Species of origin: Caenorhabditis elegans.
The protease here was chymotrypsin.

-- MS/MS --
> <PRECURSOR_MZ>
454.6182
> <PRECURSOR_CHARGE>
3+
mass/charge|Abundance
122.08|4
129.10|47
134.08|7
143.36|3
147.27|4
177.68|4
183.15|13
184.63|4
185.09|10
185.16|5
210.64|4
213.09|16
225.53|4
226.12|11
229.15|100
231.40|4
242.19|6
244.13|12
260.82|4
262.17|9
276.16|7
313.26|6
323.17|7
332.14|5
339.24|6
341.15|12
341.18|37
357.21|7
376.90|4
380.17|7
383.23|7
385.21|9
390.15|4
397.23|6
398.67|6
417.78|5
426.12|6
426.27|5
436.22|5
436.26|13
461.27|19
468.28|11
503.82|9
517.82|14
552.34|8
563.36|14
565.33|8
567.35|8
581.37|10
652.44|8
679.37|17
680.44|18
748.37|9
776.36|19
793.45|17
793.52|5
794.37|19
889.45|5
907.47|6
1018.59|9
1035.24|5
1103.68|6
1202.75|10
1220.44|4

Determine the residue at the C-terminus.
Leucine or isoleucine, L/I.

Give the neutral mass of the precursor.
Mass (neutral) 1360.833 Da, computed as (m/z − 1.00728) × 3.

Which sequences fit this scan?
{"PDKIPEIKIVPL": 0.99}

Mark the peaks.
* 229.15 = y(2)
* 213.09 = b(2)
* 341.18 = b(3)
* 276.16 = b(5)(2+)
* 793.45 = b(7)
* 397.23 = b(7)(2+)
* 461.27 = b(8)(2+)
* 517.82 = b(9)(2+)
* 567.35 = b(10)(2+)
* 793.52 = y(7)-18
* 323.17 = b(3)-18
* 436.26 = b(4)-18
* 185.09 = a(2)
* 339.24 = internal KIP
* 357.21 = internal DKI
* 468.28 = internal KIPE
* 581.37 = internal PEIKI
* 680.44 = internal PEIKIV